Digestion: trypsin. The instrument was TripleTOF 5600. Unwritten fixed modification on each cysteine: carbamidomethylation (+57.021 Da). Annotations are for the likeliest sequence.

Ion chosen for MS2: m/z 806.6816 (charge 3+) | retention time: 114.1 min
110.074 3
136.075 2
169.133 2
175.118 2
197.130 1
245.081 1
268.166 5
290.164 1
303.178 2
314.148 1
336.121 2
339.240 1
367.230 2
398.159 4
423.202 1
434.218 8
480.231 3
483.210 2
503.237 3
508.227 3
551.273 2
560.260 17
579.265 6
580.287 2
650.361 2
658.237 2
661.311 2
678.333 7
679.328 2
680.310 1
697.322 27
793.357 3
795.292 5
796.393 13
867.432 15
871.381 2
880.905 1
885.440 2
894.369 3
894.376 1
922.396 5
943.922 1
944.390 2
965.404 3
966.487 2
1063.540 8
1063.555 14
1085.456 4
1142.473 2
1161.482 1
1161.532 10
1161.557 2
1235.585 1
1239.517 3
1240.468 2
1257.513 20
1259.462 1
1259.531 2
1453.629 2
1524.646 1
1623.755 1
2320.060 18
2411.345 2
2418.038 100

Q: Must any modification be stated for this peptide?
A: Yes. Modification(s): phosphorylation on S19.

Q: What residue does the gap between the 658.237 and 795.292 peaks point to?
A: A gap of 137.055 fits histidine (H), residue mass 137.059.

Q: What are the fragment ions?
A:
mz,ion
175.12,y_1 +R
303.18,y_3 +GA
434.22,y_4 +M
658.24,y_6 +GS(+79.97)
795.29,y_7 +H
398.16,y_7++
894.37,y_8 +V
965.40,y_9 +A
483.21,y_9++
1161.53,y_11 +PV
314.15,b_3 +GQQ
508.23,b_5 +GH
579.27,b_6 +A
678.33,b_7 +V
793.36,b_8 +D
922.40,b_9 +E
1085.46,b_10 +Y
1142.47,b_11 +G
1257.51,b_12 +D
1453.63,b_14 +PV
1524.65,b_15 +A
1623.76,b_16 +V
880.91,b_17++ +H
503.24,y_5-H3PO4
560.26,y_6-H3PO4
697.32,y_7-H3PO4
796.39,y_8-H3PO4
867.43,y_9-H3PO4
966.49,y_10-H3PO4
1063.54,y_11-H3PO4
1259.53,y_12-NH3
1235.59,y_13-H3PO4
661.31,b_7-NH3
1239.52,b_12-H2O
1240.47,b_12-NH3
943.92,b_19-H3PO4++
480.23,a_5
551.27,a_6
2418.04,parent
169.13,int PV-CO
197.13,int PV
268.17,int PVA
336.12,int YGD
423.20,int HAVD
110.07,immonium H
136.08,immonium Y

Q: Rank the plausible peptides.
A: GQQGHAVDEYGDPVAVHGS(+79.97)MGAR
Probability correct: 0.99

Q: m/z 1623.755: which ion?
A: Peak m/z 1623.755 -> b_16: the first 16 residues (GQQGHAVDEYGDPVAV), charge 1+.